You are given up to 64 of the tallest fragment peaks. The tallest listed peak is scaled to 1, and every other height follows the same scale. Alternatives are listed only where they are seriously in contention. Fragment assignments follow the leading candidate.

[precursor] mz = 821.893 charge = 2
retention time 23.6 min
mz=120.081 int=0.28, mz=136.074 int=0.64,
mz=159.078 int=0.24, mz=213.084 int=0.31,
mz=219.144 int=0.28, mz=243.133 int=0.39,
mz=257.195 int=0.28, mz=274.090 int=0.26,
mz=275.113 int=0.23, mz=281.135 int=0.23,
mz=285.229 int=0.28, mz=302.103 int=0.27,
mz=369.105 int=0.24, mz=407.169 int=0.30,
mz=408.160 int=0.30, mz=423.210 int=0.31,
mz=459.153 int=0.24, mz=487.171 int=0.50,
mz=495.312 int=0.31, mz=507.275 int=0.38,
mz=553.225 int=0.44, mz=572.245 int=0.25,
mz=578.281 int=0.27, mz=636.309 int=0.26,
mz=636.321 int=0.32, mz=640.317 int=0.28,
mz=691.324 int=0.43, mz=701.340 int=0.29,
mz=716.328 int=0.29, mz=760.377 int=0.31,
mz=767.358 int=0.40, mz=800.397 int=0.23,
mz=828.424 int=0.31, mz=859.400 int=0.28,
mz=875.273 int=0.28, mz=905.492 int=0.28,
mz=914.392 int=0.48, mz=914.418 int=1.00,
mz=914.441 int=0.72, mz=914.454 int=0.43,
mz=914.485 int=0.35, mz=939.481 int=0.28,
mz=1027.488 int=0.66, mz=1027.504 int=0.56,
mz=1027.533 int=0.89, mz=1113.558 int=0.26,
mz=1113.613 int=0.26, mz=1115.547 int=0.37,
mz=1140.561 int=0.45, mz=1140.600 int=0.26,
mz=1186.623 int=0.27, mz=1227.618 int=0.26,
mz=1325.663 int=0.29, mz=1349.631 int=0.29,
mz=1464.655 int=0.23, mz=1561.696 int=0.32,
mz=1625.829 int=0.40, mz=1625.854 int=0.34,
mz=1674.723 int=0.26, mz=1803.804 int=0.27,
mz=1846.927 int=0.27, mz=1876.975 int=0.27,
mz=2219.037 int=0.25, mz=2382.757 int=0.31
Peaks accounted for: {"507.28": "y5", "636.32": "y6", "767.36": "y7", "914.42": "y8", "1027.50": "y9", "1140.60": "y10", "1227.62": "y11", "302.10": "b3", "859.40": "b8-NH3", "159.08": "a2", "120.08": "imm F"}
Candidate: ADDNSLLFMETSAKT
Confidence: 99%
Molecular formula: C69H111N17O27S
Calculated mass: 1641.7556 Da
Intensity explained: 19%
Backbone bonds with an ion: 8 of 14

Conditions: Organism(s): Homo sapiens. Experimental condition: run type: fraction series; strain: IHW09013; material: HLA-homozygous B lymphoblastoid cells; medium: RPMI with 15% fetal bovine serum and sodium pyruvate; extract: HLA-DQ-bound peptides (SPVL3 antibody affinity eluate); fraction: RP-HPLC fraction 22. Protease: none. Which instrument? TripleTOF 5600.